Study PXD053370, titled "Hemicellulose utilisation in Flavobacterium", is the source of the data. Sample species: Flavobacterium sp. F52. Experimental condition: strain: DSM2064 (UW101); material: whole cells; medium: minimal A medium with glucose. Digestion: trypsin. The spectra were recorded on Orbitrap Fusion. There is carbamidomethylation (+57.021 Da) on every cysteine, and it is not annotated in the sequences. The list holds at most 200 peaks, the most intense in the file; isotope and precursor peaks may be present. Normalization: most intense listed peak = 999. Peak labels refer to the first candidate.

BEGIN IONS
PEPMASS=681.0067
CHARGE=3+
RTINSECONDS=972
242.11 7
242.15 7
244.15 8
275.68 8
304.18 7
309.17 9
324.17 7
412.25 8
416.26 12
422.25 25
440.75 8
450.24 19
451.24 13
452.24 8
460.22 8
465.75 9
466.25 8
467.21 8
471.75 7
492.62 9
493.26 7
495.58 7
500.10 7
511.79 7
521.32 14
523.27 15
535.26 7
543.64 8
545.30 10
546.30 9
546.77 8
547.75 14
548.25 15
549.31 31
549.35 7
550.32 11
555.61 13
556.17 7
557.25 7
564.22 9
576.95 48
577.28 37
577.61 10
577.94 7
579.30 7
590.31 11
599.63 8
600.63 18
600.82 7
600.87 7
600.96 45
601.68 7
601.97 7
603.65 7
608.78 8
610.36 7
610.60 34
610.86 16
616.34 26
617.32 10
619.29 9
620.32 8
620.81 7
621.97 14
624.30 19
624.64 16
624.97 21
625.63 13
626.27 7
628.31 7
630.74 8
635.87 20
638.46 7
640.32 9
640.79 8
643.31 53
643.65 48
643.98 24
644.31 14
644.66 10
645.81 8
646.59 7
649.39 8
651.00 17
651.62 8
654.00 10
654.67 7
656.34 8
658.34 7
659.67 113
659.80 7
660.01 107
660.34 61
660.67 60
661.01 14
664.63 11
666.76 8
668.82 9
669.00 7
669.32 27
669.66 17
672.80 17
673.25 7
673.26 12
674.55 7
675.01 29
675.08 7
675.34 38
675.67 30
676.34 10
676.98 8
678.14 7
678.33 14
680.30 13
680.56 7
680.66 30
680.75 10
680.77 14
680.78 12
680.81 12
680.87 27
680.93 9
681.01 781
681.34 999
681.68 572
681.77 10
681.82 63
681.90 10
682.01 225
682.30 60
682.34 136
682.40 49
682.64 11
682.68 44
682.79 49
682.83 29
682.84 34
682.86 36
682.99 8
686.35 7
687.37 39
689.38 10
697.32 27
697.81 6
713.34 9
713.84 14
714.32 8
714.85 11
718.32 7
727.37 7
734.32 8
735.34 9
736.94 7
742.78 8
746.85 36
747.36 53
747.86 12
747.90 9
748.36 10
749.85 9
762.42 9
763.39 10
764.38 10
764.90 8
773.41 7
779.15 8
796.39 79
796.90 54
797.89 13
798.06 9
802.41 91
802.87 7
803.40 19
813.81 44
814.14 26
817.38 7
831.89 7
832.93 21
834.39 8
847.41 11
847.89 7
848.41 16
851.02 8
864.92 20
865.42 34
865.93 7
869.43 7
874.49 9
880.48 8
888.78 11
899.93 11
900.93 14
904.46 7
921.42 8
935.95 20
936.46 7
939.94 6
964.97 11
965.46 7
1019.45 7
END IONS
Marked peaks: {"416.26": "y3", "545.30": "y4", "616.34": "y5", "687.37": "y6", "802.41": "y7", "465.75": "y8²⁺", "523.27": "y9²⁺", "697.32": "y12²⁺", "746.85": "y13²⁺", "796.39": "y14²⁺", "864.92": "y15²⁺", "935.95": "y17²⁺", "624.30": "y17³⁺", "242.15": "b3", "450.24": "b5", "549.31": "b6", "762.42": "b8", "620.32": "b12²⁺", "713.34": "b14²⁺", "714.85": "y13-CH4SO²⁺", "764.38": "y14-CH4SO²⁺", "547.75": "b11-NH3²⁺", "668.82": "b13-H2O²⁺", "422.25": "a5", "521.32": "a6", "659.67": "precursor-CH4SO³⁺", "675.01": "precursor-H2O³⁺", "681.01": "precursor³⁺", "624.64": "y17³⁺ isotope", "624.97": "y17³⁺ 2nd isotope", "660.01": "precursor-CH4SO³⁺ isotope", "660.34": "precursor-CH4SO³⁺ 2nd isotope", "660.67": "precursor-CH4SO³⁺ 3rd isotope", "675.34": "precursor-H2O³⁺ isotope", "675.67": "precursor-H2O³⁺ 2nd isotope", "681.34": "precursor³⁺ isotope", "681.68": "precursor³⁺ 2nd isotope", "713.84": "b14²⁺ isotope", "747.36": "y13²⁺ isotope", "747.86": "y13²⁺ 2nd isotope", "748.36": "y13²⁺ 3rd isotope", "796.90": "y14²⁺ isotope", "865.42": "y15²⁺ isotope", "865.93": "y15²⁺ 2nd isotope", "936.46": "y17²⁺ isotope"}
Candidate peptides:
  LGAAHVVNSM[Oxidation]DKDAAEQIR | 0.99
PTMs: oxidation on M10
Precursor mass error: -3.7 ppm
Intensity explained: 60%
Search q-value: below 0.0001
Precursor neutral mass: 2039.998 Da
Order not shown by the fragments: L1-G2, S9-M10, Q17-R19